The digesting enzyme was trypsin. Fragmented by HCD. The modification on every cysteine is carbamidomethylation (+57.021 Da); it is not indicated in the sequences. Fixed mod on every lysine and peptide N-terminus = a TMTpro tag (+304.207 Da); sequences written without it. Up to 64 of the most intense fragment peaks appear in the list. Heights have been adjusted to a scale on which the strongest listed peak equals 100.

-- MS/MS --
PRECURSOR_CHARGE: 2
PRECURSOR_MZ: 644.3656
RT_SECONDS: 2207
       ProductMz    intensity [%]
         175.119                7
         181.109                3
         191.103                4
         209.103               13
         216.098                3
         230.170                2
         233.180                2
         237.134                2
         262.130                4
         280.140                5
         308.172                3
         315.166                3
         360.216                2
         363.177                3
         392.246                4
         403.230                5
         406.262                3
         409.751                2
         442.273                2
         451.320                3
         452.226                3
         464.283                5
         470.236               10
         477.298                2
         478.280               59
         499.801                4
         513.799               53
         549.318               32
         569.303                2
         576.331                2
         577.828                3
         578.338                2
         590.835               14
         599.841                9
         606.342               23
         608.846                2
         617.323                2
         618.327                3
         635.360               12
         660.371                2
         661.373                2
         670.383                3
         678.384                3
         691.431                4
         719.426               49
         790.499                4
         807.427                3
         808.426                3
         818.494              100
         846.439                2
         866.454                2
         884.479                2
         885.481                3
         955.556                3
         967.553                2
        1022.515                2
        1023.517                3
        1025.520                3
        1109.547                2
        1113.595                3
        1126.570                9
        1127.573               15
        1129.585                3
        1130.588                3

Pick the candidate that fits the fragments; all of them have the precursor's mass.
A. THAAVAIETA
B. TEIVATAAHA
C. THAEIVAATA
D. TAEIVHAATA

Select D (TAEIVHAATA). Counting the matched b and y ions gives 4 for A, 4 for B, 7 for C and 13 for D.

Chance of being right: 99%
Identified fragments: internal HA-CO (181.109), y2 (191.103), internal HA (209.103), internal VH (237.134), internal HAA (280.140), internal VHA (308.172), y4-H2O (315.166), b1 (406.262), y5-H2O (452.226), y5 (470.236), b2 (477.298), b6++ (478.280), b7++ (513.799), b8++ (549.318), y6 (569.303), b9-H2O++ (590.835), b9++ (599.841), b3 (606.342), parent-H2O++ (635.360), a4 (691.431), b4 (719.426), a5 (790.499), b5 (818.494), b6 (955.556)